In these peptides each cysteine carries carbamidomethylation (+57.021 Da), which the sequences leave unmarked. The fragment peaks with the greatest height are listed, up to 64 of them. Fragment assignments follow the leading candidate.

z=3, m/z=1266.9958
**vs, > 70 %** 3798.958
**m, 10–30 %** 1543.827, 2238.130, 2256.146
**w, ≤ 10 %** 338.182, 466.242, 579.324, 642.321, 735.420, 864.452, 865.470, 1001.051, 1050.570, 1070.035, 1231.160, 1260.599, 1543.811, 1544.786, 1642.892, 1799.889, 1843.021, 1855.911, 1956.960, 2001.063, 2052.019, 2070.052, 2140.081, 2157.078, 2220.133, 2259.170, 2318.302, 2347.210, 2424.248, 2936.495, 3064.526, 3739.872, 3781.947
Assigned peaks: 338.182 [y2 +YR]; 466.242 [y3 +Q]; 579.324 [y4 +L]; 735.420 [y6 +GV]; 864.452 [y7 +E]; 1543.827 [y14]; 1642.892 [y15 +V]; 865.470 [y16(2+) +S]; 1843.021 [y17 +L]; 2001.063 [y19 +GT]; 1001.051 [y19(2+)]; 1050.570 [y20(2+) +V]; 2347.210 [y22 +SC]; 1855.911 [b18]; 1956.960 [b19 +T]; 2070.052 [b20 +L]; 2157.078 [b21 +S]; 2256.146 [b22 +V]; 2424.248 [b24 +PA]; 3064.526 [b30]; 2052.019 [b20-H2O]; 2140.081 [b21-NH3]; 1070.035 [b21-H2O(2+)]; 2238.130 [b22-H2O]; 3798.958 [p]
Putative peptide: DVAILEKDPDSGVLSCVGTLSVPAGQQVVEGVLQYR
Confidence in the match: 0.90
Error: +3.8 ppm
Intensity explained: 88%

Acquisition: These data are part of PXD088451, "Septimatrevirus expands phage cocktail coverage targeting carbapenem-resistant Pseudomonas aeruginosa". The protein sample was treated with trypsin for digestion. Instrument: timsTOF HT.